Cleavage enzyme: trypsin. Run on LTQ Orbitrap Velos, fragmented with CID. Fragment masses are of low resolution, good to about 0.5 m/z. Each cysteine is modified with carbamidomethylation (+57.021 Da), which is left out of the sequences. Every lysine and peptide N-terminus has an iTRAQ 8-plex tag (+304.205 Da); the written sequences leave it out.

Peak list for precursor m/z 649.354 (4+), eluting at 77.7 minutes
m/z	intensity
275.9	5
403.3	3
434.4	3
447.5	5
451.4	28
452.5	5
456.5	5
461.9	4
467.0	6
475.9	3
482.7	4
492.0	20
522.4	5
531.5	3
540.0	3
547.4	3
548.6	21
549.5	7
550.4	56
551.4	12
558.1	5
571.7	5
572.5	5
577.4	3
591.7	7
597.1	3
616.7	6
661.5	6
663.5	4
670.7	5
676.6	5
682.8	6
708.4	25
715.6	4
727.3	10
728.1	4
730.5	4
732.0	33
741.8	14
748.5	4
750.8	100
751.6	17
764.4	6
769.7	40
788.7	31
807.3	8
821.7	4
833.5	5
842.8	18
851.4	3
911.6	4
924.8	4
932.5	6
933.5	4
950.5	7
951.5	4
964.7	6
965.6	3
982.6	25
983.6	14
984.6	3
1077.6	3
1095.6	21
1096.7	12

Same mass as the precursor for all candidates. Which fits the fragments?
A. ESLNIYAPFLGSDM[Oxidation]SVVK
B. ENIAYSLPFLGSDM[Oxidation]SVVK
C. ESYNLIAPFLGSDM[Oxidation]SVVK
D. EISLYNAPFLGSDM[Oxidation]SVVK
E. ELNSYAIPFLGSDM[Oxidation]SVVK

Best fit: E
How many b and y ions match? 8 for A, 12 for B, 9 for C, 10 for D and 14 for E.

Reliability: 0.99
Explained peaks: 750.8 = y11(2+), 550.4 = y2, 451.4 = y1, 982.6 = b6, 1095.6 = b7, 548.6 = b7(2+), 492.0 = b6(2+), 842.8 = y13(2+), 983.6 = b6 isotope, 741.8 = y11-H2O(2+) or y11-NH3(2+), 1096.7 = b7 isotope, 551.4 = y2 isotope, 727.3 = b10(2+), 807.3 = y12(2+), 452.5 = y1 isotope, 911.6 = b5, 748.5 = b4, 730.5 = b4-H2O, 547.4 = b2, 1077.6 = b7-H2O